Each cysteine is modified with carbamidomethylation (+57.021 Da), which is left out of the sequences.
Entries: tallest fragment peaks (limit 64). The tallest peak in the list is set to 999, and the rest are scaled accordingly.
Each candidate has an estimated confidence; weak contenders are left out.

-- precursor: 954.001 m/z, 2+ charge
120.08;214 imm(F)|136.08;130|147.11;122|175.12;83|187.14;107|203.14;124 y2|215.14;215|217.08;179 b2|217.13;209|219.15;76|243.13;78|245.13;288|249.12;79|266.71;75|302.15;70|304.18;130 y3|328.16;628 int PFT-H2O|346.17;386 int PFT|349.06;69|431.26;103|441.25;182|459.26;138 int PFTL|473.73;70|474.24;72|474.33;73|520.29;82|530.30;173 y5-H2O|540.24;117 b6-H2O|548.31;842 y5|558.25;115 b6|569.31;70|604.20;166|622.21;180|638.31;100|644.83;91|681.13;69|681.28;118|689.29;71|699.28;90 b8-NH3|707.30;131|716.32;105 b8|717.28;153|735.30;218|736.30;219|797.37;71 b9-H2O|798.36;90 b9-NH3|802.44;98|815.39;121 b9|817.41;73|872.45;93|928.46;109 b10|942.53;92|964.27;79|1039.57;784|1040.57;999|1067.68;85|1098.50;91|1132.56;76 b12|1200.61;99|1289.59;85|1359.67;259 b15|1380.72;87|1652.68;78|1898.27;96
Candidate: SEVGNASAVLGFVGAPFTLA
Chance of being right: 0.90
PTMs: none
Monoisotopic mass: 1905.9836 Da
Intensity explained: 38%
Cleavages seen: 9 of 19
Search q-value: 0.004
From protein: Uroporphyrinogen decarboxylase (AXG93_4461s1010, A0A176WS67)
Species: Marchantia polymorpha
Peptide ends: one end was not made by the enzyme
Order taken from the database: S1-E2, V3-A6, S7-A8, G11-F12, V13-A15, P16-F17, L19-A20

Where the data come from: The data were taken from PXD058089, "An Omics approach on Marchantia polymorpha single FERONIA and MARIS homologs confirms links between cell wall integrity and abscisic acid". Taxon: Marchantia polymorpha. Recorded for this sample: run type: fraction series; material: thallus with rhizoids; pooled conditions: Tak-1, Tak-2, Mpfer-1, Mpmri-1; extract: strong cation exchange fractionation; fraction: SCX fraction 6. For digestion, trypsin was used. Acquisition: HCD on Q Exactive Plus.